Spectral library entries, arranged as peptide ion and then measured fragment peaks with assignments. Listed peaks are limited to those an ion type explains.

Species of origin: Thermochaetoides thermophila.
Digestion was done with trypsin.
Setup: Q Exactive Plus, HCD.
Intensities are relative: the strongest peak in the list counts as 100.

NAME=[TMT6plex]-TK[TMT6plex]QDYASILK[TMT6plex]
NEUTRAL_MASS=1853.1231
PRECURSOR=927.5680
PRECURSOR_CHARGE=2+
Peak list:
* 230.1696 76 tag ion
* 331.2159 9 b(1)
* 376.2747 78 y(1)
* 489.3589 45 y(2)
* 547.8131 4 b(5)(2+)
* 583.3347 5 b(6)(2+)
* 602.4426 15 y(3)
* 617.8427 6 b(7)-18(2+)
* 626.8481 22 b(7)(2+)
* 660.4809 5 a(2)
* 674.3859 7 b(8)-18(2+)
* 683.3903 17 b(8)(2+)
* 688.4737 22 b(2)
* 689.4760 28 y(4)
* 739.9340 15 b(9)(2+)
* 760.5125 18 y(5)
* 762.4617 22 y(9)(2+)
* 788.5368 5 a(3)
* 816.5339 16 b(3)
* 905.5576 19 y(6)-18
* 913.5474 3 b(4)-18
* 918.5634 70 parent-18(2+)
* 923.5761 82 y(6)
* 931.5594 100 b(4)
* 1021.5814 3 y(7)-17
* 1038.6038 18 y(7)
* 1066.6283 5 a(5)
* 1094.6233 15 b(5)
* 1137.6631 4 a(6)
* 1165.6580 27 b(6)
* 1224.6892 3 a(7)
* 1234.6842 4 b(7)-18
* 1252.6924 26 b(7)
* 1337.7856 9 a(8)
* 1347.7659 9 b(8)-18
* 1365.7773 29 b(8)
* 1478.8597 32 b(9)
* 1523.9100 6 y(9)
Estimated confidence: very high

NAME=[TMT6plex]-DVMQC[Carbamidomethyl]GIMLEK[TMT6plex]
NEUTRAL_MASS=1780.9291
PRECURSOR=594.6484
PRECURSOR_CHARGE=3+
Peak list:
* 101.0704 2 imm Q
* 102.0543 2 imm E
* 104.0527 14 imm M
* 133.0427 8 imm C(cam)
* 217.1364 16 int. IM-28
* 218.0589 4 int. C[Carbamidomethyl]G
* 230.1696 15 tag ion
* 245.1311 6 int. IM
* 309.7034 2 y(3)(2+)
* 331.1417 2 int. C[Carbamidomethyl]GI
* 345.1964 5 b(1)
* 376.2747 49 y(1)
* 416.2694 2 a(2)
* 444.2644 24 b(2)
* 487.3066 7 y(2)-18
* 505.3171 89 y(2)
* 547.3102 3 a(3)
* 575.3046 48 b(3)
* 600.3913 2 y(3)-18
* 618.4012 76 y(3)
* 675.3704 4 a(4)
* 703.3631 33 b(4)
* 731.4327 2 y(4)-18
* 749.4413 88 y(4)
* 835.3975 5 a(5)
* 862.5291 5 y(5)
* 863.3930 17 b(5)
* 892.4215 3 a(6)
* 903.3845 4 b(6)-17
* 919.5481 7 y(6)
* 920.4153 100 b(6)
* 1005.5034 12 a(7)
* 1033.4988 30 b(7)
* 1079.5751 2 y(7)
* 1164.5394 7 b(8)
Estimated confidence: very high

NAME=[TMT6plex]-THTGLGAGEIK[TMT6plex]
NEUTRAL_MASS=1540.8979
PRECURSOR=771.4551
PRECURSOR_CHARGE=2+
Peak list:
* 110.0707 17 imm H
* 230.1696 100 tag ion
* 303.2218 13 a(1)
* 331.2167 48 b(1)
* 376.2753 55 y(1)
* 440.2809 10 a(2)
* 468.2740 33 b(2)
* 489.3590 20 y(2)
* 541.3293 9 a(3)
* 569.3230 29 b(3)
* 597.3481 10 y(10)-18(2+)
* 606.3509 15 y(10)(2+)
* 618.3985 10 y(3)
* 626.3434 13 b(4)
* 675.4226 29 y(4)
* 711.4333 18 a(5)
* 739.4299 37 b(5)
* 746.4586 14 y(5)
* 762.4493 77 parent-18(2+)
* 796.4518 16 b(6)
* 803.4797 56 y(6)
* 867.4856 21 b(7)
* 916.5609 23 y(7)
* 973.5868 61 y(8)
* 1053.5496 39 b(9)
* 1074.6315 53 y(9)
* 1166.6362 18 b(10)
* 1211.6904 34 y(10)
Estimated confidence: very high